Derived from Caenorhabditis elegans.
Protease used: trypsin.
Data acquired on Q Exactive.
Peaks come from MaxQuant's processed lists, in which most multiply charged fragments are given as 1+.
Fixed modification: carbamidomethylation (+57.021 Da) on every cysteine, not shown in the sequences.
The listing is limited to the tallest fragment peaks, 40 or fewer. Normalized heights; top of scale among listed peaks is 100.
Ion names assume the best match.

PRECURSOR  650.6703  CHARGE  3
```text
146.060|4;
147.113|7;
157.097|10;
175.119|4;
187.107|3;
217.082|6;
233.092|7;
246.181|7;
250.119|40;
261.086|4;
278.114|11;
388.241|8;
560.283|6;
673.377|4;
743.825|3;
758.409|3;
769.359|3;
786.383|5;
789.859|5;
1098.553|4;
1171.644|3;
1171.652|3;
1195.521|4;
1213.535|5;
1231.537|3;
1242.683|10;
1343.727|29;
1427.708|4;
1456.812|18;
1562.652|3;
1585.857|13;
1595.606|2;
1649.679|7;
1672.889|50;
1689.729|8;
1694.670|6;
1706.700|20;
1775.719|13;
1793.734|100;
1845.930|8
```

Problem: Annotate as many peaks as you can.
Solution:
* 147.113 = y1
* 246.181 = y2
* 758.409 = y7
* 1171.644 = y11
* 1242.683 = y12
* 1343.727 = y13
* 1456.812 = y14
* 1585.857 = y15
* 1672.889 = y16
* 278.114 = b2
* 261.086 = b2-NH3
* 250.119 = a2
* 217.082 = int SE

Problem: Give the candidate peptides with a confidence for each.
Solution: NYSEITASGLRPTGQEVK
Certainty: 99%